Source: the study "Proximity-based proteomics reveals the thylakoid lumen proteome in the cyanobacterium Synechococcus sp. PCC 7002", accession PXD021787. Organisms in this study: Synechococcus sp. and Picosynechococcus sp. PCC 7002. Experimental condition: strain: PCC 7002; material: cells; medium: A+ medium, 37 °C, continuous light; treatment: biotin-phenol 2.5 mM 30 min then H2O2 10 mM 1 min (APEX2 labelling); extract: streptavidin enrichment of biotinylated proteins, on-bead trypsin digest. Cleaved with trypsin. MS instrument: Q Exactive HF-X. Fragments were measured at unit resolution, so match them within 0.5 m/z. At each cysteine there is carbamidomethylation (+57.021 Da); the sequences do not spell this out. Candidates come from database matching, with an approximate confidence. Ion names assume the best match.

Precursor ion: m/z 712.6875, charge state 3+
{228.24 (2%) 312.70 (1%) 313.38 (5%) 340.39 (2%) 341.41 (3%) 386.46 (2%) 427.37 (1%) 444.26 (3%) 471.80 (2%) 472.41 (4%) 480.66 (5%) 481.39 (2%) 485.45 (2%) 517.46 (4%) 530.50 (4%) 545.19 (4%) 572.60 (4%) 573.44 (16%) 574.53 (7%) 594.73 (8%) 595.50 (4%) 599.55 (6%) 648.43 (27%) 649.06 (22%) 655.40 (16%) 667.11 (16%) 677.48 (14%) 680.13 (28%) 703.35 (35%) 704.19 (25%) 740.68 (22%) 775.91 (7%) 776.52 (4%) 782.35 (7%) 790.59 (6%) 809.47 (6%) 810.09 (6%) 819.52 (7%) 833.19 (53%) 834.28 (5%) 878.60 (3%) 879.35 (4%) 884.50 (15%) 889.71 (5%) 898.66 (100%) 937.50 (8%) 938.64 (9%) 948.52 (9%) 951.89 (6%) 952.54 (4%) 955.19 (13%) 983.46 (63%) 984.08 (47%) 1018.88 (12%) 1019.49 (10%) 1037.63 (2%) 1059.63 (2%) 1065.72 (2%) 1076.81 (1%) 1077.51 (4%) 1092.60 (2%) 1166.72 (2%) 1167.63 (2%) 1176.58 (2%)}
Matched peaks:
573.44 y_5
819.52 y_7
948.52 y_8
1077.51 y_9
1176.58 y_10
667.11 y_11^2+
740.68 y_12^2+
775.91 y_13^2+
833.19 y_14^2+
898.66 y_15^2+
955.19 y_16^2+
983.46 y_17^2+
1018.88 y_18^2+
680.13 y_18^3+
228.24 b_3
341.41 b_4
472.41 b_5
1059.63 b_10
594.73 b_11^2+
574.53 y_5 isotope
Leading candidate: VAGLMNAFRVEEDMPIESK
Est. probability: 99%
Alternative assignments: nothing close
Formula: C92H150N24O30S2; Monoisotopic mass: 2135.0391 Da; Precursor error: +0.7 ppm; Measured neutral mass: 2135.041 Da; Order not fixed by the main ion series: D13-M14, P15-K19